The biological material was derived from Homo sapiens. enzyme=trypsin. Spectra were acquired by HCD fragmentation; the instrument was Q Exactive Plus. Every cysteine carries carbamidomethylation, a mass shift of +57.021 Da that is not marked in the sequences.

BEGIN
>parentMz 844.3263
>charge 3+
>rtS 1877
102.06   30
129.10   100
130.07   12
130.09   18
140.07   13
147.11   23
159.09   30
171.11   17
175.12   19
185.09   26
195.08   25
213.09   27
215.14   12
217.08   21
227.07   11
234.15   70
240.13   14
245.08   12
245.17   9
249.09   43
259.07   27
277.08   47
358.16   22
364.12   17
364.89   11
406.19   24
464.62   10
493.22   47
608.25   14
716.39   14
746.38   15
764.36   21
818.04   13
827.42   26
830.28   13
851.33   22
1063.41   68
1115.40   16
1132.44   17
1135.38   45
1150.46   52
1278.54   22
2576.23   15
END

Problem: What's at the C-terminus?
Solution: Lysine, i.e. K.

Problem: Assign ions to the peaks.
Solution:
y1-H2O: 129.10
y2: 234.15
y10: 1063.41
y11: 1150.46
b2: 277.08
y5: 493.22
a2: 249.09
imm W: 159.09
imm E: 102.06
b2-H2O: 259.07
b2-CH4SO: 213.09
SP internal: 185.09
y4: 406.19
y1: 147.11
y8: 851.33
y12: 1278.54
ES internal: 217.08
y1-NH3: 130.09
b3: 364.12
y11-H2O: 1132.44
y6: 608.25
ED internal: 245.08
ED-H2O internal: 227.07

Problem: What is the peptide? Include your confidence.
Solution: M(ox)ESEEDSNWEKSPDNEDSGDSK [confident]